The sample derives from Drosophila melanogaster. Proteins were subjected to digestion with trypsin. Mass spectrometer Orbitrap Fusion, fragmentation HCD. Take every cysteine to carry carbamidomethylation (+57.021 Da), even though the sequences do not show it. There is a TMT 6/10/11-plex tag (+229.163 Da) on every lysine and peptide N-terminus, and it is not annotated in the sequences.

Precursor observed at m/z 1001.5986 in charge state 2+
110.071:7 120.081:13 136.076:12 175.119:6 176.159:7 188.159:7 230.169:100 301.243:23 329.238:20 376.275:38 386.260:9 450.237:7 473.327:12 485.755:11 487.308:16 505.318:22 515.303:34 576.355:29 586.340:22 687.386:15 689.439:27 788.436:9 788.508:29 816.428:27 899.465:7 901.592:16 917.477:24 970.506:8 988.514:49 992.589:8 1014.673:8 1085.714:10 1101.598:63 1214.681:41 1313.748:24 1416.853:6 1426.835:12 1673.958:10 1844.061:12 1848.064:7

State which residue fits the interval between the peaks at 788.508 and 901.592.
A difference of 113.084 is observed; it matches leucine or isoleucine (L/I), residue mass 113.084.

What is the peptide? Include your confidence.
  VGEATETALIVLAEK [near certain]

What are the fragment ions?
230.169: tag ion, 1101.598: b_9, 988.514: b_8, 1214.681: b_10, 376.275: y_1, 515.303: b_3, 788.508: y_5, 576.355: y_3, 689.439: y_4, 816.428: b_6, 917.477: b_7, 1313.748: b_11, 301.243: a_1, 586.340: b_4, 505.318: y_2, 329.238: b_1, 487.308: a_3, 901.592: y_6, 687.386: b_5, 1426.835: b_12, 1085.714: y_8, 1673.958: y_14, 386.260: b_2, 788.436: a_6, 992.589: parent-H2O²⁺, 970.506: b_8-H2O, 1014.673: y_7, 899.465: b_7-H2O, 1416.853: y_11

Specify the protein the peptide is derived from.
Calcium-transporting ATPase sarcoplasmic/endoplasmic reticulum type (SERCA, P22700), residues 437 to 451.